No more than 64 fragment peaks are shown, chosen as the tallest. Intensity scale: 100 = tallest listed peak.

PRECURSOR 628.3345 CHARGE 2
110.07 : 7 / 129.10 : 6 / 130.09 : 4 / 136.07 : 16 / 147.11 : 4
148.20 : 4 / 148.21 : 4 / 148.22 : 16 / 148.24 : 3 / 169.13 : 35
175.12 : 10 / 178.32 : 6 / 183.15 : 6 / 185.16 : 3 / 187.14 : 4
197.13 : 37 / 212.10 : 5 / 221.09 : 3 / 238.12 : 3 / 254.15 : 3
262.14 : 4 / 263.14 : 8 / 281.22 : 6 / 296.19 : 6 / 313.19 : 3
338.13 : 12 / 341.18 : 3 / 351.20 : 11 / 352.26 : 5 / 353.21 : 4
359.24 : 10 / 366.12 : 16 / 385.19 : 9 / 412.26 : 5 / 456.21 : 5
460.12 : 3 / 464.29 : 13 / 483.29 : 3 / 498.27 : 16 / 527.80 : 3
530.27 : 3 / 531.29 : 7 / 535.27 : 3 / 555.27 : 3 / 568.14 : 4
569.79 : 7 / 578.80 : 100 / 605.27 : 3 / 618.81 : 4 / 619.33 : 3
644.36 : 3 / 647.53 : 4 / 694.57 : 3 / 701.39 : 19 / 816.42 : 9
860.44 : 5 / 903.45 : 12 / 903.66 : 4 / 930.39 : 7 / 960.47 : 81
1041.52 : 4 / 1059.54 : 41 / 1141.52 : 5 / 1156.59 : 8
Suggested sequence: VPVGSDGLGDIAR, 99%
Modified residues: none; Chemical formula: C53H90N16O19; Bonds covered: 10 of 12; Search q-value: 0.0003; Measured neutral mass: 1254.654 Da; Residues whose order the peaks leave open: G9-D10, I11-A12
Annotated peaks: y1 = 175.12 | y3 = 359.24 | y5 = 531.29 | y6 = 644.36 | y7 = 701.39 | y7(2+) = 351.20 | y8 = 816.42 | y9 = 903.45 | y10 = 960.47 | y11 = 1059.54 | y11(2+) = 530.27 | y12 = 1156.59 | y12(2+) = 578.80 | b2 = 197.13 | b3 = 296.19 | b4 = 353.21 | b6 = 555.27 | y11-H2O = 1041.52 | y12-H2O(2+) = 569.79 | a2 = 169.13 | prec-H2O(2+) = 619.33 | int PVG = 254.15 | int PVGS = 341.18 | int PVGSD = 456.21

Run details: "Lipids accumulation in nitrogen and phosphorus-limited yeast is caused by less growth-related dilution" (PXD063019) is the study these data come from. Species in the dataset: Yarrowia lipolytica and Rhodotorula toruloides. Sample details: strain: IFO0880; material: cells; method: label-free data-dependent acquisition, Orbitrap Fusion Lumos. The digestion used trypsin. Fragmentation technique: HCD.